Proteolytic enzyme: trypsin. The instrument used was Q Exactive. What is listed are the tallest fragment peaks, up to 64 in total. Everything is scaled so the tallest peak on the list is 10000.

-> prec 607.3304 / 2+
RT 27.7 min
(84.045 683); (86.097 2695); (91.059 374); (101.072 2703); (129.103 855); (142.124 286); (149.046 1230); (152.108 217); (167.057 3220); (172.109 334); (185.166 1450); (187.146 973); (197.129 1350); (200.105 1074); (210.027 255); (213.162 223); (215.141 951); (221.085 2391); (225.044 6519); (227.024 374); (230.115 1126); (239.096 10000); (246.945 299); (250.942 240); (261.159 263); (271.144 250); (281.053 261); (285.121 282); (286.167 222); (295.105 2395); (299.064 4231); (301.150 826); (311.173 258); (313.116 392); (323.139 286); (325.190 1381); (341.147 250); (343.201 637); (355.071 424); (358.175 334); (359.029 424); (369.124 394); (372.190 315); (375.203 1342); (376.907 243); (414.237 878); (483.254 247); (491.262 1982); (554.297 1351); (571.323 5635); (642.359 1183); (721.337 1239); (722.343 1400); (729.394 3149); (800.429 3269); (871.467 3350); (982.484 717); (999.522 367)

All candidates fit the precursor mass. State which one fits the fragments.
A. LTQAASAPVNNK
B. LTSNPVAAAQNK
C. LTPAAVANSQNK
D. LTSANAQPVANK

A = LTQAASAPVNNK.

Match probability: 99%
What each peak is: 84.045 (imm(Q-NH3)) | 86.097 (imm(L/I)) | 101.072 (imm(Q)) | 129.103 (y1-H2O) | 187.146 (a2) | 197.129 (b2-H2O) | 215.141 (b2) | 230.115 (int AAS) | 261.159 (y2) | 271.144 (int QAA) | 301.150 (int TQA) | 311.173 (int PVN) | 325.190 (b3-H2O) | 343.201 (b3) | 358.175 (y3-NH3) | 372.190 (int TQAA) | 375.203 (y3) | 414.237 (b4) | 491.262 (y10-H2O++) | 554.297 (b6-H2O) | 571.323 (y5) | 642.359 (y6) | 729.394 (y7) | 800.429 (y8) | 871.467 (y9) | 982.484 (y10-NH3) | 999.522 (y10)